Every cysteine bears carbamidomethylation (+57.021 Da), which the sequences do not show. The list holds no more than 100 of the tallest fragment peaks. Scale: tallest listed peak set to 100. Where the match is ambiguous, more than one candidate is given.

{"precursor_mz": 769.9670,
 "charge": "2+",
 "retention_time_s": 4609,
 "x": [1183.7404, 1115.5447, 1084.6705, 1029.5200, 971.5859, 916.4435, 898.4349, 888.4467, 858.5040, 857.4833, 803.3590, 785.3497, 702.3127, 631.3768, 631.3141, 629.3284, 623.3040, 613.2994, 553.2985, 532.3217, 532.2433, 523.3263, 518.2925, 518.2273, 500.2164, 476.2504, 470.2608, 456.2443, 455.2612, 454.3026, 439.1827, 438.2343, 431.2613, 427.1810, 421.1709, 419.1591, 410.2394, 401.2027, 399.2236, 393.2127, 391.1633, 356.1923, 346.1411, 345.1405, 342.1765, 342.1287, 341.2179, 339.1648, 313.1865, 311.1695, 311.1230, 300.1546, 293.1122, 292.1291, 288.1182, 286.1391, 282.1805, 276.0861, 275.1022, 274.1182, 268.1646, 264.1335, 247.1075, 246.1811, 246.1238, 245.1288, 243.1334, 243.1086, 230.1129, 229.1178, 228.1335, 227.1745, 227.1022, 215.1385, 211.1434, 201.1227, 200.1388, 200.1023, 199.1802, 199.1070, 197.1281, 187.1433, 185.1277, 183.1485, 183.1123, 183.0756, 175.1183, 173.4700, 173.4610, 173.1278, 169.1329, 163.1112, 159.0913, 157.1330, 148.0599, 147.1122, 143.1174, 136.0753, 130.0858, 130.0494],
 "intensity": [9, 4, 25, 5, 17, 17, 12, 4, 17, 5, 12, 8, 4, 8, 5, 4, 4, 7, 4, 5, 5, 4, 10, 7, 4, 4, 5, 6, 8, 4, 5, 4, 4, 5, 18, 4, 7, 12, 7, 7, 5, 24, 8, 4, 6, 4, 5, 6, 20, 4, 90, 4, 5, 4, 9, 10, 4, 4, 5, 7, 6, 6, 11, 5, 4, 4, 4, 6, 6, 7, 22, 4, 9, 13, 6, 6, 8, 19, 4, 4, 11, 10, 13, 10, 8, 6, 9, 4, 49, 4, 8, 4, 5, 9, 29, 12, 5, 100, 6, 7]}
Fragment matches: {"y(1)+ +K": 147.1122, "y(2)+ +V": 246.1811, "y(4)+ +NA": 431.2613, "y(5)+ +S": 518.2925, "y(6)+ +L": 631.3768, "y(8)+ +NL": 858.5040, "y(9)+ +L": 971.5859, "y(10)+ +L": 1084.6705, "y(11)+ +V": 1183.7404, "b(2)+ +LN": 228.1335, "b(3)+ +Q": 356.1923, "b(4)+ +V": 455.2612, "y(1)-NH3+": 130.0858, "b(3)-NH3+": 339.1648, "b(4)-NH3+": 438.2343, "a(2)+": 200.1388}
Likeliest peptide: LNQVLLNLLSNAVK (prob. 0.50) / LNQVLINLLSNAVK (prob. 0.50)
The I/L forms fit the peaks equally well.

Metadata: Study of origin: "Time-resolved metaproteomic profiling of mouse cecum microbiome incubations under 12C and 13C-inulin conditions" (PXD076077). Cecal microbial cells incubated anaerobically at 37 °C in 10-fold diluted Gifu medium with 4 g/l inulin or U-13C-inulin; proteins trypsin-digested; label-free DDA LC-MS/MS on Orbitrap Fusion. Digestion protease: trypsin. The mass spectrometer used was Orbitrap Fusion, with HCD as the fragmentation method.